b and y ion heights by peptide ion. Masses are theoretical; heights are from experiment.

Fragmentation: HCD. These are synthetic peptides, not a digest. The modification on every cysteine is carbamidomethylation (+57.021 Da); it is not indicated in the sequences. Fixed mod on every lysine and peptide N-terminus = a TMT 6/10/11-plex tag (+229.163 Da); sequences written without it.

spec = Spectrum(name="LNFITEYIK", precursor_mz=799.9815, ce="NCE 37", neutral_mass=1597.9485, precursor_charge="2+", peaks=[(343.254, 667, "b1"), (376.276, 1000, "y1"), (457.297, 694, "b2"), (489.360, 417, "y2"), (604.366, 861, "b3"), (652.423, 556, "y3"), (717.450, 556, "b4"), (781.466, 278, "y4"), (818.497, 333, "b5"), (882.513, 778, "y5"), (947.540, 639, "b6"), (995.597, 306, "y6"), (1110.603, 444, "b7"), (1142.666, 194, "y7"), (1223.687, 250, "b8"), (1256.709, 306, "y8")])

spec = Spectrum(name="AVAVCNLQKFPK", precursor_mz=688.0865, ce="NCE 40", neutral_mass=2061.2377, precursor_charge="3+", peaks=[(301.207, 600, "b1"), (376.276, 410, "y1"), (400.276, 550, "b2"), (471.313, 660, "b3"), (473.328, 1000, "y2"), (489.331, 40, "y4++"), (553.360, 50, "y5++"), (570.381, 440, "b4"), (609.902, 40, "y6++"), (620.397, 290, "y3"), (666.924, 30, "y7++"), (721.931, 170, "b9++"), (730.412, 210, "b5"), (746.939, 70, "y8++"), (795.466, 80, "b10++"), (796.473, 80, "y9++"), (831.992, 30, "y10++"), (844.455, 340, "b6"), (957.539, 140, "b7"), (977.655, 70, "y4"), (1085.598, 160, "b8"), (1105.713, 40, "y5")])

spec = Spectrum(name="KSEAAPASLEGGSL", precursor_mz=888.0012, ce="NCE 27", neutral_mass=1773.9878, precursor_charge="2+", peaks=[(132.102, 10, "y1"), (219.134, 40, "y2"), (333.177, 20, "y4"), (462.219, 60, "y5"), (557.337, 130, "b7++"), (575.304, 40, "y6"), (587.428, 50, "b1"), (600.853, 250, "b8++"), (657.395, 300, "b9++"), (662.336, 40, "y7"), (674.460, 20, "b2"), (721.916, 1000, "b10++"), (750.427, 390, "b11++"), (778.938, 500, "b12++"), (803.503, 60, "b3"), (822.454, 540, "b13++"), (830.425, 240, "y9"), (874.540, 100, "b4"), (901.463, 40, "y10"), (945.577, 370, "b5"), (1113.667, 80, "b7"), (1200.699, 40, "b8"), (1313.783, 40, "b9"), (1442.826, 20, "b10")])

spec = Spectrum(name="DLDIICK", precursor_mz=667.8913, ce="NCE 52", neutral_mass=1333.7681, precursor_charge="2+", peaks=[(345.197, 580, "b1"), (376.276, 100, "y1"), (458.281, 130, "b2"), (536.306, 100, "y2"), (573.308, 1000, "b3"), (649.390, 30, "y3"), (686.392, 60, "b4"), (762.474, 10, "y4")])

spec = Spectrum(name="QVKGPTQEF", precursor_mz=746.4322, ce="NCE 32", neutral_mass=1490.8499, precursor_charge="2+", peaks=[(166.086, 40, "y1"), (358.229, 290, "b1"), (436.292, 120, "b4++"), (457.297, 150, "b2"), (484.818, 30, "b5++"), (535.342, 290, "b6++"), (599.371, 560, "b7++"), (621.288, 40, "y5"), (663.893, 1000, "b8++"), (678.309, 70, "y6"), (814.555, 200, "b3"), (871.577, 100, "b4"), (1035.567, 310, "y7"), (1069.677, 70, "b6"), (1134.636, 270, "y8"), (1197.736, 20, "b7")])

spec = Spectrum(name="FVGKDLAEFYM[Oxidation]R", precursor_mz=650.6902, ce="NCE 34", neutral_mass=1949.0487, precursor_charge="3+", peaks=[(175.119, 300, "y1"), (322.154, 10, "y2"), (377.239, 200, "b1"), (445.797, 60, "b4++"), (476.307, 90, "b2"), (485.218, 10, "y3"), (503.310, 1000, "b5++"), (533.328, 30, "b3"), (559.852, 170, "b6++"), (595.371, 240, "b7++"), (632.286, 70, "y4"), (659.892, 910, "b8++"), (733.426, 480, "b9++"), (737.882, 60, "y10++"), (787.416, 40, "y11++"), (814.958, 170, "b10++"), (832.366, 20, "y6"), (888.476, 50, "b11++"), (945.450, 50, "y7")])

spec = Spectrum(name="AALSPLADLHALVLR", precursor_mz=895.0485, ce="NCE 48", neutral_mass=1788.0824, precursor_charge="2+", peaks=[(175.119, 350, "y1"), (288.203, 70, "y2"), (301.207, 890, "b1"), (372.244, 1000, "b2"), (387.271, 60, "y3"), (485.328, 400, "b3"), (500.355, 60, "y4"), (571.393, 70, "y5"), (572.361, 420, "b4"), (708.452, 50, "y6"), (782.497, 60, "b6"), (821.536, 350, "y7"), (853.534, 40, "b7"), (936.562, 30, "y8"), (968.561, 390, "b8"), (1081.646, 120, "b9"), (1120.684, 20, "y10"), (1217.736, 40, "y11"), (1304.769, 30, "y12")])

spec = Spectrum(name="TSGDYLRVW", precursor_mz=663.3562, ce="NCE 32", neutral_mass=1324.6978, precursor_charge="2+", peaks=[(205.097, 140, "y1"), (304.166, 80, "y2"), (331.218, 150, "b1"), (418.250, 50, "b2"), (460.267, 40, "y3"), (475.271, 40, "b3"), (511.777, 870, "b7++"), (561.311, 240, "b8++"), (573.351, 50, "y4"), (590.298, 1000, "b4"), (736.414, 950, "y5"), (753.362, 500, "b5"), (851.441, 20, "y6"), (866.446, 230, "b6"), (908.462, 90, "y7"), (995.495, 270, "y8")])